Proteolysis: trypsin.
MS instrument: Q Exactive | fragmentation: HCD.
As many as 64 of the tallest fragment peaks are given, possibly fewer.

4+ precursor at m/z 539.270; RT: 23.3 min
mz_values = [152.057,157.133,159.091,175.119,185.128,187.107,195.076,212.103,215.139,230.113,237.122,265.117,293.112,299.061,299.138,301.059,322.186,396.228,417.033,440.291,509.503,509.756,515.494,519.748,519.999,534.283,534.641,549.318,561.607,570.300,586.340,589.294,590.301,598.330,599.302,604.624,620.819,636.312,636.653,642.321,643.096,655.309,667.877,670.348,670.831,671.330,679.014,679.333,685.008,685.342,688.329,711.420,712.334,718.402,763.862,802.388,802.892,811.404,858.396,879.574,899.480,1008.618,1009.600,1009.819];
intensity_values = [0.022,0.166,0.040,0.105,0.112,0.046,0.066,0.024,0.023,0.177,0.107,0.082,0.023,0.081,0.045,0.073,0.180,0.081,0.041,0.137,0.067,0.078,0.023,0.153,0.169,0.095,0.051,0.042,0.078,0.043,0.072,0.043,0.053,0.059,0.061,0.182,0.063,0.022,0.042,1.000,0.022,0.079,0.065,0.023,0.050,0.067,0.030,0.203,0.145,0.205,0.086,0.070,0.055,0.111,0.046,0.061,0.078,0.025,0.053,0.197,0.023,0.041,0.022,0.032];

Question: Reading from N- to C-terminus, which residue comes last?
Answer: That is arginine (R).

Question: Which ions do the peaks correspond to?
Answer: {"175.119": "y1+", "212.103": "b2-H2O+", "230.113": "b2+", "322.186": "y2+", "396.228": "y6++", "534.283": "y8++", "561.607": "y14+++", "590.301": "y4-NH3+", "604.624": "y15+++", "642.321": "y10++", "670.831": "y11++", "671.330": "y11++ iso1", "685.008": "y17+++", "685.342": "y17+++ iso1", "763.862": "y13++"}

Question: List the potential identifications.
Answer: {"TQIERGEGSEFEALREFR": 0.99}

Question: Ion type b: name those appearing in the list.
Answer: b2.

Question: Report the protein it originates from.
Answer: von Willebrand factor type A domain protein (CCNA_00602, A0A0H3C444), residues 185 to 202.

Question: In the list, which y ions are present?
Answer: y1, y2, y6, y8, y10, y11, y13, y14, y15 and y17.

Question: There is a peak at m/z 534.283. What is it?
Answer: The ion observed at m/z 534.283 is y8++. It represents the last 8 residues (FEALREFR), charge 2+.